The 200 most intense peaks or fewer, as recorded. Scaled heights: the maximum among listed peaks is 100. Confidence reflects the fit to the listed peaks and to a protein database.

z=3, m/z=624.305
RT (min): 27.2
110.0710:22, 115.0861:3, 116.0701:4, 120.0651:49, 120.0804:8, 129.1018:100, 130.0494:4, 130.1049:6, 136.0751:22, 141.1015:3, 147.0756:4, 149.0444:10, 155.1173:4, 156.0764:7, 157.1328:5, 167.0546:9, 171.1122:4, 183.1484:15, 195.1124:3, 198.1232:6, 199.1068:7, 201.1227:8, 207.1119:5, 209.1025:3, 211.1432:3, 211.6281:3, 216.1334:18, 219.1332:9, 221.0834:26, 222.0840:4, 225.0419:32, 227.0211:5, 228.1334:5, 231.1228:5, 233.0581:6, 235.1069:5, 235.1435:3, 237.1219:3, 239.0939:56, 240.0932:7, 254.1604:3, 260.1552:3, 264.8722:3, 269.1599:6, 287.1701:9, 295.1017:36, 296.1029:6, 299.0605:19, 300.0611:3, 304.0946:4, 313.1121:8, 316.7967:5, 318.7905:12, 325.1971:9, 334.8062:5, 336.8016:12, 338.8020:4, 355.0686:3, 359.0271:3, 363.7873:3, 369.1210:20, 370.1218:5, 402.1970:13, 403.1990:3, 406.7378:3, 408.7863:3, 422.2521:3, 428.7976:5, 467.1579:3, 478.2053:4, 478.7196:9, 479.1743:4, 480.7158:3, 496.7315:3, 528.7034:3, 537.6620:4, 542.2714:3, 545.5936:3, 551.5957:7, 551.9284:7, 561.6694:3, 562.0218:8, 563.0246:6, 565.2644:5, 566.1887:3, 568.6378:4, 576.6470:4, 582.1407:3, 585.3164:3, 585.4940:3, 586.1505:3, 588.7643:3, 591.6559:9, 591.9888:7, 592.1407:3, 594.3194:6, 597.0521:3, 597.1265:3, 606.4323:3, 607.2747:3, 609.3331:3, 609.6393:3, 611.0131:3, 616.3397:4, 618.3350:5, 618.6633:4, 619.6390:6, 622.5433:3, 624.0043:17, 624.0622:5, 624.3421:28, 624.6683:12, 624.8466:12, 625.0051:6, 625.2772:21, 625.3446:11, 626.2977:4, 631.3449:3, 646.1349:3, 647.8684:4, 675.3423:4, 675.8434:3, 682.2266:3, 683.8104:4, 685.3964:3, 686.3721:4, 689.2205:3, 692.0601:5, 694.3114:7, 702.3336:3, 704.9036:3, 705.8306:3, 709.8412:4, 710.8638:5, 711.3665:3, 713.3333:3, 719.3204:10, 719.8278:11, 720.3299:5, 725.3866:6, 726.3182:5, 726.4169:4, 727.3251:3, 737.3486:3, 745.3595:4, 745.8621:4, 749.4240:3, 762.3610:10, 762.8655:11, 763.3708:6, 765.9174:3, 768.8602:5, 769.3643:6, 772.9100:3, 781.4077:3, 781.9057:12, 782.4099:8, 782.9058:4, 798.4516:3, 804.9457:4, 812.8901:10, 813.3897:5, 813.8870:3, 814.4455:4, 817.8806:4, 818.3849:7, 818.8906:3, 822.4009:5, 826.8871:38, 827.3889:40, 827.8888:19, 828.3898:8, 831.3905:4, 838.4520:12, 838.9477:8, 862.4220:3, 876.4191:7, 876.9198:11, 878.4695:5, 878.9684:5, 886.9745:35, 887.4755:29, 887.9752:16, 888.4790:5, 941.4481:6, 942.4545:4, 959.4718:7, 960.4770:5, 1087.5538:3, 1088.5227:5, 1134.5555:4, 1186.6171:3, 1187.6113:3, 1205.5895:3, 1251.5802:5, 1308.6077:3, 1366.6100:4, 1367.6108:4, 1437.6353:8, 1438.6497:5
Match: SKADYEKHKVYACEVT (confident)
Formula: C82H127N21O27S | Bonds covered: 13 of 15 | Order not shown by the fragments: S1-K2, H8-K9
Assignments:
120.0651	y1
827.3889	b14++ M+1
826.8871	b14++
136.0751	Imm-Y
110.0710	Imm-H
827.8888	b14++ M+2
216.1334	b2
402.1970	b4
762.8655	b13++ M+1
876.9198	b15++ M+1
762.3610	b13++
219.1332	y2
287.1701	b3
828.3898	b14++ M+3
201.1227	y2-H2O
876.4191	b15++
694.3114	b6
818.3849	b14-NH3++
199.1068	b2-NH3
198.1232	b2-H2O
269.1599	b3-H2O
941.4481	b8-H2O
763.3708	b13++ M+2
710.8638	b12++
565.2644	b5
822.4009	b7
942.4545	b8-H2O M+1
675.3423	b11++
304.0946	ACE internal
817.8806	b14-H2O++
479.1743	ADYE internal
467.1579	YACE internal
1187.6113	b10 M+1
818.8906	b14-NH3++ M+1
1087.5538	b9
403.1990	b4 M+1
675.8434	b11++ M+1
1186.6171	b10
711.3665	b12++ M+1

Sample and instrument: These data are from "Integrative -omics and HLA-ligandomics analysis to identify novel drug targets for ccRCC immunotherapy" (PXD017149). The biological material was derived from Homo sapiens. Sample conditions: material: tumor tissue; clinical group: clear cell renal cell carcinoma; extract: HLA class II peptides (Tü39 and L243 immunoprecipitation). The spectra come from peptides that were not subjected to protease digestion. Spectra were recorded on LTQ Orbitrap using HCD fragmentation.